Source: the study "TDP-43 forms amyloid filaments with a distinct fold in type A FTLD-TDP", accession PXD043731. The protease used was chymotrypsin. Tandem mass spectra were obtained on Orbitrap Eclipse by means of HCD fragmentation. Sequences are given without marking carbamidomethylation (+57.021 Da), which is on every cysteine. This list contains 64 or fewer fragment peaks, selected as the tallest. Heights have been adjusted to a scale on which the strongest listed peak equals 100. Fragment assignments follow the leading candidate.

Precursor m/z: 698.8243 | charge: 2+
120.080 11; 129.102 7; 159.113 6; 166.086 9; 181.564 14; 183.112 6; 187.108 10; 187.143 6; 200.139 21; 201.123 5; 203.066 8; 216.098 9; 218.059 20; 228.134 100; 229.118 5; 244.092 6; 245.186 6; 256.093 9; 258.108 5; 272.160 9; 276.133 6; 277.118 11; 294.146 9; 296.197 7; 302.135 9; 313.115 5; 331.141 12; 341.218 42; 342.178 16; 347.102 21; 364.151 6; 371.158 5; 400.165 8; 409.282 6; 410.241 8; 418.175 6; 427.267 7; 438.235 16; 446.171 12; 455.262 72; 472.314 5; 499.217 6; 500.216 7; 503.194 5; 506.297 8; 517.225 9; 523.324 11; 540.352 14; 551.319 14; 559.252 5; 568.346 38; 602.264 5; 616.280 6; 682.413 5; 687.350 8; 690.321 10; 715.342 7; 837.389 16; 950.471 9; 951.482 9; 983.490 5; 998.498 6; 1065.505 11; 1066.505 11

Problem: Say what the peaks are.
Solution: y1 +F 166.086, y2 +Q 294.146, y9 951.482, b2 +GC 218.059, b3 +E 347.102, b4 +V 446.171, b5 +L 559.252, b6 +G 616.280, b7 +V 715.342, y2-H2O 276.133, y2-NH3 277.118, y3-NH3 364.151, a4 418.175, a7 687.350, p-NH3²⁺ 690.321, F immonium 120.080

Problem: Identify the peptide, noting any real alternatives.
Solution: GCEVLGVSVDSQF (very high, 99%)

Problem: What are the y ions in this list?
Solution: y1, y2 and y9.